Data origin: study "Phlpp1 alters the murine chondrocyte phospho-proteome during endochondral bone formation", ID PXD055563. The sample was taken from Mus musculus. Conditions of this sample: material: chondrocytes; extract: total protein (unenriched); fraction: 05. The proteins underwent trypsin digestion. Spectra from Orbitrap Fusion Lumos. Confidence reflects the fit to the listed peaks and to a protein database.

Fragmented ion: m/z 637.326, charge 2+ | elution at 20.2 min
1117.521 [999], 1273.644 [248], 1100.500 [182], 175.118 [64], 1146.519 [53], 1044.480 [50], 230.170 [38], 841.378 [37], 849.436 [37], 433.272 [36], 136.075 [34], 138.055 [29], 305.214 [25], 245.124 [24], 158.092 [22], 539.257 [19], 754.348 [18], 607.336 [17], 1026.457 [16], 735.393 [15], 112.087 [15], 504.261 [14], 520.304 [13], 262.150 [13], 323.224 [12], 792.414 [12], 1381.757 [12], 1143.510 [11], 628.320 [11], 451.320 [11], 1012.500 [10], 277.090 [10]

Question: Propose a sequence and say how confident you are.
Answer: (tmtpro)-QSSQGGYSR (0.99)

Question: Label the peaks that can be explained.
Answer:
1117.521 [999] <?>, 1273.644 [248] <prec>, 1100.500 [182] <?>, 175.118 [64] <y1>, 1146.519 [53] <?>, 1044.480 [50] <?>, 230.170 [38] <?>, 841.378 [37] <y8>, 849.436 [37] <b6>, 433.272 [36] <b1>, 136.075 [34] <imm Y>, 138.055 [29] <?>, 305.214 [25] <whole tag>, 245.124 [24] <y2-17>, 158.092 [22] <y1-17>, 539.257 [19] <y5>, 754.348 [18] <y7>, 607.336 [17] <b3>, 1026.457 [16] <?>, 735.393 [15] <b4>, 112.087 [15] <imm R-17>, 504.261 [14] <?>, 520.304 [13] <b2>, 262.150 [13] <y2>, 323.224 [12] <?>, 792.414 [12] <b5>, 1381.757 [12] <?>, 1143.510 [11] <?>, 628.320 [11] <prec-18(2+)>, 451.320 [11] <?>, 1012.500 [10] <b7>, 277.090 [10] <?>